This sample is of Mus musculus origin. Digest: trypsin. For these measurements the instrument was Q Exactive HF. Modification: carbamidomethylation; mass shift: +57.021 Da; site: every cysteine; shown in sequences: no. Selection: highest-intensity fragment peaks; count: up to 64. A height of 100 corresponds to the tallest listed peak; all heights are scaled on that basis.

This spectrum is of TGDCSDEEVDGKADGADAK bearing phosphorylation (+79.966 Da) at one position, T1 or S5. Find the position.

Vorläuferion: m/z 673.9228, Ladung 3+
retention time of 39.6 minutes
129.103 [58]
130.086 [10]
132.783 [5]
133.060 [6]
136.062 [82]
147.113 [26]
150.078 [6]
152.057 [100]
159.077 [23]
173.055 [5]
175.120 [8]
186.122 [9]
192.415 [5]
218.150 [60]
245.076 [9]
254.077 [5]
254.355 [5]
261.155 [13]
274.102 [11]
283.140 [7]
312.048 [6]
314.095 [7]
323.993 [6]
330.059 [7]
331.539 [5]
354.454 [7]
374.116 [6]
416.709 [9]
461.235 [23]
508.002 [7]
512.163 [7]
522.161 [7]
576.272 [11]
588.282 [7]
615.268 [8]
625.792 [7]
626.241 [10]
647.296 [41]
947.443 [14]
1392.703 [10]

Looking at b2 at 159.077 and b3 at 274.102, the match is with S5, not with T1. The modification is located at S5, i.e. TGDCS(ph)DEEVDGKADGADAK.

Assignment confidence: confident, 98%
Marked peaks:
mz,ion
147.113,y1
218.150,y2
461.235,y5
647.296,y7
416.709,y9++
947.443,y10
588.282,y12++
159.077,b2
274.102,b3
129.103,y1-H2O
130.086,y1-NH3
374.116,int. DEE